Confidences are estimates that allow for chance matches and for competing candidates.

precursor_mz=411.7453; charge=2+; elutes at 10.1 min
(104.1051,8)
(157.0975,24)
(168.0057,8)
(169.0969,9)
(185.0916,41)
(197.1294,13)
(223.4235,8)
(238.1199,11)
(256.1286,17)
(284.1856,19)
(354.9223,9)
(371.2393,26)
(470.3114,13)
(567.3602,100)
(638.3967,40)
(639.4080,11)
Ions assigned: 157.0975 -> a2, 169.0969 -> int(PA), 185.0916 -> b2, 197.1294 -> int(PV), 238.1199 -> b3-H2O, 256.1286 -> b3, 284.1856 -> y5(2+), 371.2393 -> y3, 470.3114 -> y4, 567.3602 -> y5, 638.3967 -> y6
Ranking:
- SPAPVPVR, high
Modifications: none; Formula: C37H63N11O10; Monoisotopic mass: 821.4759 Da; Explained intensity: 88%; Bond coverage: 4 of 7; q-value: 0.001; From protein: Propanediol dehydratase medium subunit PduD (pduD, A0A4P9C8G2); Protein positions: 178-185; Protein's organism: Eubacterium maltosivorans; Neutral mass: 821.476 Da; Specificity: one end was not made by the enzyme; Order taken from the database: S1-P2, P6-R8

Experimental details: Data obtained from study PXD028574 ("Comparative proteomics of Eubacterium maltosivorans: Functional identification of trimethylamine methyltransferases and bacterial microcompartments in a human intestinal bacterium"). Material from Eubacterium maltosivorans was analysed. Recorded for this sample: material: cells; medium: basal medium with 2.5 g/L peptone and 2.5 g/L yeast extract; treatment: carnitine; dose: 20 mM; time: late exponential phase. Proteolysis was carried out with trypsin. Instrument = Orbitrap Exploris 480; fragmentation = HCD.